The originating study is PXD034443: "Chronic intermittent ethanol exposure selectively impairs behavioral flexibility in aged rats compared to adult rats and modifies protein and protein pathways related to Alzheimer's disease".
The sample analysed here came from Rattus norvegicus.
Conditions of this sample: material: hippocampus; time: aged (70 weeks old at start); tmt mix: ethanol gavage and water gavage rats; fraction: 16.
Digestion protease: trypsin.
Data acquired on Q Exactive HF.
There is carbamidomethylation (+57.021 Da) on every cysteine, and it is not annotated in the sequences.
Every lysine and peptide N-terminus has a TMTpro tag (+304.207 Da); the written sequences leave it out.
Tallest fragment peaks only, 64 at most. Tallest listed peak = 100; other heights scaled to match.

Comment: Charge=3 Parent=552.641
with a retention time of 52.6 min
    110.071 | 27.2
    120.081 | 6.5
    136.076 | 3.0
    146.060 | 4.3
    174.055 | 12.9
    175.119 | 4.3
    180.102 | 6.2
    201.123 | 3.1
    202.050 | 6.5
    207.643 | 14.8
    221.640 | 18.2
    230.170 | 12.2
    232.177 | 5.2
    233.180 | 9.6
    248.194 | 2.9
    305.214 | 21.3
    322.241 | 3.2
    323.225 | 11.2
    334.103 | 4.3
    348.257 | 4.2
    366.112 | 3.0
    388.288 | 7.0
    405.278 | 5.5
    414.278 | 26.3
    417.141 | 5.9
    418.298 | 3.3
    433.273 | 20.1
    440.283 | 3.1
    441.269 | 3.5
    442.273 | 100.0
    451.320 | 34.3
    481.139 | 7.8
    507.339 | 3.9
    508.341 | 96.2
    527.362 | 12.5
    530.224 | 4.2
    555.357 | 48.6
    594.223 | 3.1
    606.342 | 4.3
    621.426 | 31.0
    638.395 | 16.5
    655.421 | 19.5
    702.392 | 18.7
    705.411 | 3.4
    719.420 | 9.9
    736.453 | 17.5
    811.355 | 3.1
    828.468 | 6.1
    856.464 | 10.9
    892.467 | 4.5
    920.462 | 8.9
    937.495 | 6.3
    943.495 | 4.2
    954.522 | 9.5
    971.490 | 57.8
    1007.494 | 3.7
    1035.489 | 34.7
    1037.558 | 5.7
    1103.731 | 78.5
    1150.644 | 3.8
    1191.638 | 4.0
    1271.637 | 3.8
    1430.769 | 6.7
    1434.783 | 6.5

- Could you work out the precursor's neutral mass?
  (m/z − 1.00728) × 3 = 1654.901 Da.

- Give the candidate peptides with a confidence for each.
  1) HLM[Oxidation]W[Dioxidation]DLGK - probable, 90%

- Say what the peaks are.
  110.071 = Imm-H; 221.640 = b1²⁺; 305.214 = tag ion; 334.103 = internal W[Dioxidation]D; 366.112 = internal M[Oxidation]W[Dioxidation]; 414.278 = a1; 442.273 = b1; 451.320 = y1; 481.139 = internal M[Oxidation]W[Dioxidation]D; 508.341 = y2; 527.362 = a2; 555.357 = b2; 594.223 = internal LM[Oxidation]W[Dioxidation]D; 621.426 = y3; 638.395 = b3-CH4SO; 702.392 = b3; 719.420 = y4-NH3; 736.453 = y4; 856.464 = b4-CH4SO; 892.467 = a4; 920.462 = b4; 937.495 = y5-NH3; 954.522 = y5; 971.490 = b5-CH4SO; 1007.494 = a5; 1035.489 = b5; 1037.558 = y6-CH4SO; 1150.644 = y7-CH4SO

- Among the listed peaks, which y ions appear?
  y1, y2, y3, y4 and y5.

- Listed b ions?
  b1, b2, b3, b4 and b5.

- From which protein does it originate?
  Succinate dehydrogenase cytochrome b560 subunit, mitochondrial (Sdhc, F7FI92), residues 134 to 141.

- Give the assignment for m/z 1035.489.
  The signal at m/z 1035.489 is annotated b5: the first 5 residues (HLMWD), charge 1+.